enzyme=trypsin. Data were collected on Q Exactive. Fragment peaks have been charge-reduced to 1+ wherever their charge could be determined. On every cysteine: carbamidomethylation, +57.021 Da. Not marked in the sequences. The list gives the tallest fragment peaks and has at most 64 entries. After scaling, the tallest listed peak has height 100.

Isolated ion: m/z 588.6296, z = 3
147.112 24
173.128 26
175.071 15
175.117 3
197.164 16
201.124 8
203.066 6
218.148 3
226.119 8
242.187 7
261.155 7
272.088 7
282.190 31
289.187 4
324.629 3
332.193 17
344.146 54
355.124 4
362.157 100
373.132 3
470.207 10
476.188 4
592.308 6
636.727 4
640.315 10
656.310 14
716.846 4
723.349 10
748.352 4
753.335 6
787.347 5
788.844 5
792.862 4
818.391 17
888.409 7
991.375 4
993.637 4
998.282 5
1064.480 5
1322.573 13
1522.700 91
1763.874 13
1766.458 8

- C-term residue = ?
  K, lysine.

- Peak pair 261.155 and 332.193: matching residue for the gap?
  Between the peaks lies a gap of 71.038, matching alanine (A), for which the residue mass is 71.037.

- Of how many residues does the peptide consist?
  Residue count: 15.

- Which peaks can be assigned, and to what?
  y1 +K	147.112
y2 +N	261.155
y3 +A	332.193
y7	748.352
y9 +CR	1064.480
y11 +EE	1322.573
y13 +TV	1522.700
y14 2+ +L	818.391
b2 +KL	242.187
b12 2+	716.846
y13-NH3 2+	753.335
precursor	1763.874

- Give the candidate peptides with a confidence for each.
  KLTVEECRPFGDANK
Certainty: very high, 99%

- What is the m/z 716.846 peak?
  The annotation at m/z 716.846 is b12 2+, which stands for the first 12 residues (KLTVEECRPFGD), charge 2+.

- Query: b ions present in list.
  b2 and b12.